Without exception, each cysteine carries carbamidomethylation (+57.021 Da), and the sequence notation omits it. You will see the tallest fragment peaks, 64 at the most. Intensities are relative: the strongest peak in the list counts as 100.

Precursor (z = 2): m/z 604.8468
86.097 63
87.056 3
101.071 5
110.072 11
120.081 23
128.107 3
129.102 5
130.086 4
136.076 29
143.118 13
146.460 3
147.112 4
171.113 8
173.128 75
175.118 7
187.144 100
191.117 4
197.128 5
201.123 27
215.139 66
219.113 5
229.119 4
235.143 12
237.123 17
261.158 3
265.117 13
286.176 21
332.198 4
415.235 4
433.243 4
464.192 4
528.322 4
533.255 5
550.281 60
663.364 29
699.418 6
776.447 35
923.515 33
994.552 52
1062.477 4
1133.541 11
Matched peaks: 175.118 [y1] | 550.281 [y4] | 663.364 [y5] | 776.447 [y6] | 923.515 [y7] | 994.552 [y8] | 215.139 [b2] | 286.176 [b3] | 433.243 [b4] | 533.255 [y4-NH3] | 197.128 [b2-H2O] | 415.235 [b4-H2O] | 528.322 [b5-H2O] | 187.144 [a2] | 191.117 [AF-CO internal] | 219.113 [AF internal] | 261.158 [FL internal] | 332.198 [LAF internal] | 86.097 [Imm-L/I] | 120.081 [Imm-F]
Ranked matches:
1. TLAFLIPMFR: 0.99
Chemical formula: C59H93N13O12S; Precursor mass error: +0.3 ppm; Bond coverage: 6 of 9; Protein's organism: Nematostella vectensis; Measured neutral mass: 1207.679 Da; Residues the ladder does not order: T1-L2, P7-F9

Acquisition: Species: Nematostella vectensis. Protein cleavage by trypsin. The instrument was Q Exactive. The software merged each recognised isotope cluster into one peak at charge 1.